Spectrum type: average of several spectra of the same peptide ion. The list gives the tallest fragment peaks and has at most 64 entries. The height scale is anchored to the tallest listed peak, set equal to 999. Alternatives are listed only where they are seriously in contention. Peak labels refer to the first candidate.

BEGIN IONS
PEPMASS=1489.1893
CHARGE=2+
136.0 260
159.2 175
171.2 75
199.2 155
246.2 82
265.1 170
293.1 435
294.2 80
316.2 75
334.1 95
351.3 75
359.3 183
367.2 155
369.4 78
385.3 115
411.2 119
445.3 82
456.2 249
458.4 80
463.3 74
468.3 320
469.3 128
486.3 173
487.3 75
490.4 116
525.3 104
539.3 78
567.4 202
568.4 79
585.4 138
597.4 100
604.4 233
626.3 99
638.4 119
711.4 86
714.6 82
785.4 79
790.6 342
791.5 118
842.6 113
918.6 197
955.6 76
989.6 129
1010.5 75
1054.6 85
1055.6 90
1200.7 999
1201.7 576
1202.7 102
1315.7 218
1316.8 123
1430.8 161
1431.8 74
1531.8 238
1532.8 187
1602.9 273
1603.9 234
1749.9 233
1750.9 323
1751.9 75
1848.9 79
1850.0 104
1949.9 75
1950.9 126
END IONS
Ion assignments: 246.2 is y2 +VK | 359.3 is y3 +L | 490.4 is y4 +M | 604.4 is y5 +N | 790.6 is y6 +W | 918.6 is y7 +Q | 989.6 is y8 +A | 1200.7 is y10 +PN | 1315.7 is y11 +D | 1430.8 is y12 +D | 1531.8 is y13 +T | 1602.9 is y14 +A | 1749.9 is y15 +F | 1848.9 is y16 +V | 1949.9 is y17 +T | 293.1 is b2 +YE | 456.2 is b3 +Y | 842.6 is b7 | 525.3 is b4-18 | 626.3 is b5-18 | 1010.5 is b8-18 | 265.1 is a2 | 159.2 is immonium W | 791.5 is y6 isotope | 1201.7 is y10 isotope | 1316.8 is y11 isotope | 1431.8 is y12 isotope | 1532.8 is y13 isotope | 1603.9 is y14 isotope | 1850.0 is y16 isotope
Shortlist: {"YEYSTPTWTVFATDDPNAQWNMLVK": 0.99}
Modifications: none; Monoisotopic mass: 2976.3640 Da

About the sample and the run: The sample is from Zea mays. The fragmentation method was HCD. Fragment m/z values are accurate only to about 0.5.